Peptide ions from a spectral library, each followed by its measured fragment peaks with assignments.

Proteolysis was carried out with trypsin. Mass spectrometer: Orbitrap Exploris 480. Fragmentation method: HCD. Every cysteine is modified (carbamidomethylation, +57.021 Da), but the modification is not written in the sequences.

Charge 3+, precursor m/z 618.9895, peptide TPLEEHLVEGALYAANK
120.081	100	?
129.102	43	y1-H2O
130.086	12	y1-NH3
136.075	35	immonium Y
147.113	22	y1
171.112	16	a2
173.128	11	?
175.119	13	?
176.107	10	?
187.144	23	?
200.139	12	?
201.123	44	?
214.086	27	?
221.128	17	?
229.118	20	?
354.171	11	b6++
358.175	11	?
403.229	13	y4
410.714	12	b7++
566.293	20	y5
575.341	11	?
585.310	14	y16+++
675.368	21	?
676.369	25	?
679.369	12	?
707.335	19	b6
780.395	25	?
789.452	17	?
807.433	23	y8
819.903	16	?
820.411	19	b7
828.933	15	y15++
860.491	14	?
861.458	12	?
936.477	30	y9
990.487	29	?
1007.560	20	?
1008.495	12	?
1035.545	16	y10
1091.538	13	?
Reliability: 99%